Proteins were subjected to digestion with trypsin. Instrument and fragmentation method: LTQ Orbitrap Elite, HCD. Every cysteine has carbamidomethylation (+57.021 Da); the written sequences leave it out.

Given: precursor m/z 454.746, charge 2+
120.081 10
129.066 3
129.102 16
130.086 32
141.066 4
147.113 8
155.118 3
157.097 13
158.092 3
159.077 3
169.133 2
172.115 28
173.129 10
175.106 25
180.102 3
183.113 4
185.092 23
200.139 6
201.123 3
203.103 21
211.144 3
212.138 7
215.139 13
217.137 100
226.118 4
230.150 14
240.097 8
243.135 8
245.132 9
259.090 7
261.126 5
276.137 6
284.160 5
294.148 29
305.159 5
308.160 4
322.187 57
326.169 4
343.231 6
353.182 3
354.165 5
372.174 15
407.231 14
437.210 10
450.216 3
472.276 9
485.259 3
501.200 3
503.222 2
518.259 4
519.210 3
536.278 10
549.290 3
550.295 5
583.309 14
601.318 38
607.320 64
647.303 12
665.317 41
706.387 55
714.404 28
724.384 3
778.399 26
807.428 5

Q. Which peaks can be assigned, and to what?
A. 607.320 (y(5)) | 322.187 (y(2)) | 706.387 (y(6)) | 175.106 (a(2)) | 185.092 (b(2)-H2O) | 203.103 (b(2)) | 120.081 (F immonium) | 437.210 (y(3)) | 472.276 (b(5)) | 550.295 (y(4)) | 305.159 (y(2)-NH3) | 807.428 (y(7)) | 284.160 (b(3)-H2O) | 158.092 (y(1)-NH3)

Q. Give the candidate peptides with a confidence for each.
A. TTVGIDFR (prob. 0.99)

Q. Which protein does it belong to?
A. Ras-related protein Rab-27A (RAB27A, P51159), residues 40 to 47 (other genes whose proteins hold it: 1).